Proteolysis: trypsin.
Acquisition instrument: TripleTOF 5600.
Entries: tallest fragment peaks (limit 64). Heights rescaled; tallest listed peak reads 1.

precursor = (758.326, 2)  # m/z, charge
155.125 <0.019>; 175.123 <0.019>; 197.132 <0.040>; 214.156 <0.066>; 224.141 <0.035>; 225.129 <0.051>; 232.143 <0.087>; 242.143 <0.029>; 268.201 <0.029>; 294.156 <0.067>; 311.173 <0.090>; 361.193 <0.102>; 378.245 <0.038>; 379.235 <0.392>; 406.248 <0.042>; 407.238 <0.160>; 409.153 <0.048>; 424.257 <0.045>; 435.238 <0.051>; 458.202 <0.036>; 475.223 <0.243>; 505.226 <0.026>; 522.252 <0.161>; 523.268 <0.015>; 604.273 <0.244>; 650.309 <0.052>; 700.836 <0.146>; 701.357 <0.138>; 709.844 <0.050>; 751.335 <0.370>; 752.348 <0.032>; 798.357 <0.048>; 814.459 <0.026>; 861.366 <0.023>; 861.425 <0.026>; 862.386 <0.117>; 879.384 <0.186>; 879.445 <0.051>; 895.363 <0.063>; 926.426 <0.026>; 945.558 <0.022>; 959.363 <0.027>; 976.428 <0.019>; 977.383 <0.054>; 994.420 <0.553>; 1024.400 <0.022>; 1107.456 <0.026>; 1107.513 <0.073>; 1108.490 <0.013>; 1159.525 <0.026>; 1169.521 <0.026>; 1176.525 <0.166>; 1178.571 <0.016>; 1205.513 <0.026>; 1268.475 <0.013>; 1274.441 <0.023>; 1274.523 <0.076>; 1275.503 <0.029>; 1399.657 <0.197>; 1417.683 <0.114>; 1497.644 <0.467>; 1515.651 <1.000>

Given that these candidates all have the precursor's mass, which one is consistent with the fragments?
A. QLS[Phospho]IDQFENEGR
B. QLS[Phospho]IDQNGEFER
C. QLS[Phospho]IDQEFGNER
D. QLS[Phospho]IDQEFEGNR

Choose A, QLS[Phospho]IDQFENEGR.

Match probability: 0.99
Peak labels: y1 175.123; y2 232.143; y4 475.223; y5 604.273; y6 751.335; y7 879.384; y8 994.420; y9 1107.513; y10 1274.523; b3 409.153; y4-17 458.202; y7-17 862.386; y8-18 976.428; y8-17 977.383; y10-98 1176.525; b2-18 224.141; b3-98 311.173; b4-98 424.257; b7-17 895.363; b8-17 1024.400; a2 214.156; parent 1515.651